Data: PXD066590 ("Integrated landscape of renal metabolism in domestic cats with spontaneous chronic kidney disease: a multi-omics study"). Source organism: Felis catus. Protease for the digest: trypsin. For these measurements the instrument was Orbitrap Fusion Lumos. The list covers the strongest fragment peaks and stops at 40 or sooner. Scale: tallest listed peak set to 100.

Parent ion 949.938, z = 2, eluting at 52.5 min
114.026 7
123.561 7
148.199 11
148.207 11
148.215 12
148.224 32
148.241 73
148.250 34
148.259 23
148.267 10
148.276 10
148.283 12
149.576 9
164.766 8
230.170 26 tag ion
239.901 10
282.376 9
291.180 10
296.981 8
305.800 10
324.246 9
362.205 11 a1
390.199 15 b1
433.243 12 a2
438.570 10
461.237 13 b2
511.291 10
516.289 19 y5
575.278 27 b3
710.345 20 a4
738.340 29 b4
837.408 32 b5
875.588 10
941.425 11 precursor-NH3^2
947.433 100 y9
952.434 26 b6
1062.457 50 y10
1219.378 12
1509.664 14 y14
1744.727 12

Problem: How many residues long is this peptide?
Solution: A total of 15 residues.

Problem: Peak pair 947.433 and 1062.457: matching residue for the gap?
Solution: That is a gap of 115.024, so it matches asparagine (N) with deamidation (residue mass 115.027).

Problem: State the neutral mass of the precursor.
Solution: Taking the proton mass 1.00728 off the m/z and then multiplying by 2 gives 1897.861 Da.

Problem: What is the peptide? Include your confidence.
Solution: (tmt)-C(cam)ANYVN(deam)GNMENAVGR
Estimated probability: 0.99

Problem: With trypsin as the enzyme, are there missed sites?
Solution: No.

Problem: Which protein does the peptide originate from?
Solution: Neprilysin (MME, A0ABI7WS94), residues 410 to 424.